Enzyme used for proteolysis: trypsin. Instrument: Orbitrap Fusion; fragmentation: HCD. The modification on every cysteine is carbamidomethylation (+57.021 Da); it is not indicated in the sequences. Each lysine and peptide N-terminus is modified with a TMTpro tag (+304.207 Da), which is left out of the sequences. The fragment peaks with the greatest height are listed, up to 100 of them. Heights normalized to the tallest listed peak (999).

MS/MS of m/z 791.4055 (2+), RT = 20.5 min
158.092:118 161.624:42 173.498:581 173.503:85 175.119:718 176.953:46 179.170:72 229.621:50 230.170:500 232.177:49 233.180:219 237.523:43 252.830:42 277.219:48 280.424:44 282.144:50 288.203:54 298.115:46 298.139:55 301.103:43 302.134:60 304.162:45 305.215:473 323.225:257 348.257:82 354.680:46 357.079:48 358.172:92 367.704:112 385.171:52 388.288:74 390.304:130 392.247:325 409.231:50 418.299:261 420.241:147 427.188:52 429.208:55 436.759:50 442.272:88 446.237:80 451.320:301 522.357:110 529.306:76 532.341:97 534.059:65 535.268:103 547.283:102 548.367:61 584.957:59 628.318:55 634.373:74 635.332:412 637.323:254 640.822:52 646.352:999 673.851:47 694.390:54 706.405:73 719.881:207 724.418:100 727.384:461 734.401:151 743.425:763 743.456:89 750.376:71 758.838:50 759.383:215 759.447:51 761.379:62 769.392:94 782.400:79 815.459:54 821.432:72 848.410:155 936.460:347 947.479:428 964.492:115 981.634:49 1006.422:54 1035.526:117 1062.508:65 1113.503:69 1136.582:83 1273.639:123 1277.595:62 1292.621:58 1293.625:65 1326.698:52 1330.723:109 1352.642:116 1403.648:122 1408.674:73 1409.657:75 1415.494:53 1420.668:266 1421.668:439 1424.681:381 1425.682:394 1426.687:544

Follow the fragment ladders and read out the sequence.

Precursor m/z = 791.4055, charge = 2+, neutral mass = 1580.796 Da.

Stepping through the y ions from the C-terminus, beginning from water plus a proton (19.018):
y1 175.119: +156.101 = R
y2 304.162: +129.043 = E
y4 446.237: +142.075 = perhaps A + A
y5 547.283: +101.046 = T
y6 646.352: +99.069 = V
y7 761.379: +115.027 = D
y8 848.410: +87.031 = S
y9 947.479: +99.069 = V
y10 1062.508: +115.029 = D
Gap from the last y ion to MH+: 519.30 = possibly N + T, or Q + S, after taking off the terminal +304.21

b ladder, starting at 1.007 for a proton, read from the N-terminus:
b1 392.247: +391.240 = S with the terminal +304.21
b3 635.332: +243.085 = possibly D + Q, or E + N, or G + W
b4 734.401: +99.069 = V
b5 821.432: +87.031 = S
b6 936.460: +115.028 = D
b7 1035.526: +99.066 = V
b8 1136.582: +101.056 = T

Given the precursor mass, the b ion at 392.247 and the y ion at 1062.508 break bonds that are 128.06 apart: Q

Partial sequence: SQDVSDVT(142.075 Da)ER.

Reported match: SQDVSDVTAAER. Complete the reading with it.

142.075 Da is AA, whose residues add up to 142.074.
Calculated mass 1580.797 Da; observed 1580.796 Da.

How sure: almost certain, 99%
Fragment assignments:
175.119,y(1)
304.162,y(2)
446.237,y(4)
547.283,y(5)
646.352,y(6)
761.379,y(7)
848.410,y(8)
947.479,y(9)
1062.508,y(10)
392.247,b(1)
635.332,b(3)
734.401,b(4)
821.432,b(5)
936.460,b(6)
1035.526,b(7)
1136.582,b(8)
158.092,y(1)-NH3
358.172,y(3)-NH3
429.208,y(4)-NH3
706.405,a(4)
782.400,precursor-H2O++
302.134,int. DVS
305.215,tag ion